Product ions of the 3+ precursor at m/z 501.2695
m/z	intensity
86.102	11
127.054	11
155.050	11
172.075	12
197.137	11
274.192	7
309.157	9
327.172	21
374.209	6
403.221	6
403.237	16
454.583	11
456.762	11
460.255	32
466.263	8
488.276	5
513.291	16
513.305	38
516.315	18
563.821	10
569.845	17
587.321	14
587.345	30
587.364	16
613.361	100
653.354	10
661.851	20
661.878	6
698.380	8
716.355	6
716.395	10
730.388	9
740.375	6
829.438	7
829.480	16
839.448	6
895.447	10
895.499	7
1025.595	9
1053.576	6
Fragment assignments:
| m/z | ion |
|---|---|
| 274.192 | y2 |
| 403.237 | y3 |
| 613.361 | y5 |
| 513.291 | y9^2 |
| 895.447 | y8-17 |
Top hit: LYSLLSDPIPEVR, probability 60%; LYSLLSDPPIEVR, probability 20%
Neutral mass: 1500.787 Da

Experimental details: The origin of the sample is Homo sapiens. Experimental condition: strain: induced pluripotent stem cell line 606A1, passage 46; material: cell lysate. The proteins had been digested by trypsin. Spectrometer: TripleTOF 5600.